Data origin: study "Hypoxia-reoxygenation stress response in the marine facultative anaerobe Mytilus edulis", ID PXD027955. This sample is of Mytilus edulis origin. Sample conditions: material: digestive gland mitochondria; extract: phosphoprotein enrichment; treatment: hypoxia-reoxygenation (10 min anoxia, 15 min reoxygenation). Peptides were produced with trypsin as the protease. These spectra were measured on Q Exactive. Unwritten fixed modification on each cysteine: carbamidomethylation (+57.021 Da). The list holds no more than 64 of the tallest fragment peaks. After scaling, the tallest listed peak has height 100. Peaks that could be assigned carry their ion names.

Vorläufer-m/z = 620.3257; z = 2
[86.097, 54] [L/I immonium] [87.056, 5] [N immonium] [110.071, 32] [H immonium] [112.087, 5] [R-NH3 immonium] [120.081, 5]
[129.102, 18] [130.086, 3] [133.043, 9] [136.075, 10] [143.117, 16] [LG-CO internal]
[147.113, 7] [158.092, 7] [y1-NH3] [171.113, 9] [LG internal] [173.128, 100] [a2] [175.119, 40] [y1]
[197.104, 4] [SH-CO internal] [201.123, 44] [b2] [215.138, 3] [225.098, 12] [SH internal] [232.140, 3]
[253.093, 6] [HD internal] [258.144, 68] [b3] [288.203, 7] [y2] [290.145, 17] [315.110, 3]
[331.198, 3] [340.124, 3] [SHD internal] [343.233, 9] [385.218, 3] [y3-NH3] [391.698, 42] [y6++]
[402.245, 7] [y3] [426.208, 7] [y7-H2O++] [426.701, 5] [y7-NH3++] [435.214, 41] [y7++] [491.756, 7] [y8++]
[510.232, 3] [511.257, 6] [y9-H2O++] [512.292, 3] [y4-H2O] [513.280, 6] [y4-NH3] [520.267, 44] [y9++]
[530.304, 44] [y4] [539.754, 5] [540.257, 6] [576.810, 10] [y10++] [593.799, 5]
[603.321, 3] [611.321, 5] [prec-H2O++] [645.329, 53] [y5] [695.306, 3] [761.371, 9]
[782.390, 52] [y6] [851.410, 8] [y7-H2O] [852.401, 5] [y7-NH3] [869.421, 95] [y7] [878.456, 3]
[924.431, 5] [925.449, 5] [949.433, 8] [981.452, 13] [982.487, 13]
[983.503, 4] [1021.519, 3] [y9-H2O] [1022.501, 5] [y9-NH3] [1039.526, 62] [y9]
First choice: SLGLSHDQNLR, probability 99%
PTMs: none
Theoretical neutral mass: 1238.6367 Da
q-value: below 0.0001
Protein match: EIF3M (MEDL_783, A0A8S3PUC6)
Protein's organism: Mytilus edulis